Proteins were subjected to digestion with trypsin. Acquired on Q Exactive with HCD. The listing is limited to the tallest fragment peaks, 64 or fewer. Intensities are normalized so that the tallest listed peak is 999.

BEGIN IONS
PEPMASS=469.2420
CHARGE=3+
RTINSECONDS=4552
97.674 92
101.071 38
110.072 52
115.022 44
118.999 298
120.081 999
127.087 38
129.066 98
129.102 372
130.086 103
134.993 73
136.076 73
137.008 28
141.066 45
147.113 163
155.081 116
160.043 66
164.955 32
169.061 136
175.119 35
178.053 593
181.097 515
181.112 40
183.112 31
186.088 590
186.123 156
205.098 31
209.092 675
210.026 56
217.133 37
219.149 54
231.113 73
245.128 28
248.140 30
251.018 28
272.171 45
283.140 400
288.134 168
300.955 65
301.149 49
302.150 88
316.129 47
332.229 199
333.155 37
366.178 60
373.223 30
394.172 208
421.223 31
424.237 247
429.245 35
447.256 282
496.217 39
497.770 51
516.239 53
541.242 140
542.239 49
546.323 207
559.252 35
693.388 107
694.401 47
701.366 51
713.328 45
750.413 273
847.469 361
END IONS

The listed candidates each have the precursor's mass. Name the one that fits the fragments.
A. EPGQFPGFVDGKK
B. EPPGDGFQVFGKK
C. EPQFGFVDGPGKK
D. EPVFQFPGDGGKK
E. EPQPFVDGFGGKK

A, i.e. EPGQFPGFVDGKK. Matched fragment ions of the b and y series: 11 for A, 2 for B, 5 for C, 2 for D and 2 for E.

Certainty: almost certain, 99%
Identified fragments: 147.113 = y1; 332.229 = y3; 447.256 = y4; 546.323 = y5; 693.388 = y6; 750.413 = y7; 847.469 = y8; 424.237 = y8++; 497.770 = y9++; 559.252 = b5; 713.328 = b7; 129.102 = y1-H2O; 130.086 = y1-NH3; 429.245 = y4-H2O; 209.092 = b2-H2O; 394.172 = b4-H2O; 541.242 = b5-H2O; 127.087 = internal PG-CO; 155.081 = internal PG; 186.088 = internal GQ; 186.123 = internal GK; 205.098 = internal GF; 217.133 = internal FP-CO; 245.128 = internal FP; 283.140 = internal PGQ; 301.149 = internal DGK; 302.150 = internal FPG; 333.155 = internal GQF; 101.071 = Imm-Q; 120.081 = Imm-F